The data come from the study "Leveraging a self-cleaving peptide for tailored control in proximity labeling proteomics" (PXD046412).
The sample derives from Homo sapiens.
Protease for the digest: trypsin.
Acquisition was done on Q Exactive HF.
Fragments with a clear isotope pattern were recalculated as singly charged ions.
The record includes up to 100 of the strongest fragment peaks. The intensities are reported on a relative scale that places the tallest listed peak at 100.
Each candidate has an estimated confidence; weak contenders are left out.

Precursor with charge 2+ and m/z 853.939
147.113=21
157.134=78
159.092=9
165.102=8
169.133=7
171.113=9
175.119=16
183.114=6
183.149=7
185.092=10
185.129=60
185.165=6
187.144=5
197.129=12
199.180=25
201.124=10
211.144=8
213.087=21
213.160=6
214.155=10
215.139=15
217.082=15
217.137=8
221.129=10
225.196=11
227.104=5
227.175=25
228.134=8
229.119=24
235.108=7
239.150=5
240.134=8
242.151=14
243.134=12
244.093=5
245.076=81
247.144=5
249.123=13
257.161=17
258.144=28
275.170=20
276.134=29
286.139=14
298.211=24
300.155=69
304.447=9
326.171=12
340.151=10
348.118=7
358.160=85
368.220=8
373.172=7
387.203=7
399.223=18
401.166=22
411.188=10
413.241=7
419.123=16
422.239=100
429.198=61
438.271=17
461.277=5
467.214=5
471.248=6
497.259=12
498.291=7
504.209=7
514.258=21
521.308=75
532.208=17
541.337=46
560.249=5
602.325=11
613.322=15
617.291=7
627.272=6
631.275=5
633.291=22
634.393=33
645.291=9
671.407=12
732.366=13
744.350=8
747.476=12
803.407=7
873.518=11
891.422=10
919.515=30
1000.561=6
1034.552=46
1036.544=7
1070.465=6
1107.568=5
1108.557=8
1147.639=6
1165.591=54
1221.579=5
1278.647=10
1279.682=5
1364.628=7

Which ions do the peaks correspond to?
147.113 -> y1 +K, 275.170 -> y2 +Q, 422.239 -> y3 +F, 521.308 -> y4 +V, 634.393 -> y5 +I, 747.476 -> y6 +I, 1034.552 -> y9 +DGD, 1165.591 -> y10 +M, 185.129 -> b2 +AL, 300.155 -> b3 +D, 429.198 -> b4 +E, 257.161 -> y2-H2O, 258.144 -> y2-NH3, 411.188 -> b4-H2O, 157.134 -> a2, 286.139 -> int. GDI, 340.151 -> int. LDE-H2O, 358.160 -> int. LDE, 399.223 -> int. GDII, 401.166 -> int. DGDI, 419.123 -> int. MDGD, 471.248 -> int. LDEL

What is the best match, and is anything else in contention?
ALDELMDGDIIVFQK
Probability correct: 99%

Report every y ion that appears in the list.
y1, y2, y3, y4, y5, y6, y9 and y10.

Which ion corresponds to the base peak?
That peak, m/z 422.239, is y3: the last 3 residues (FQK), charge 1+.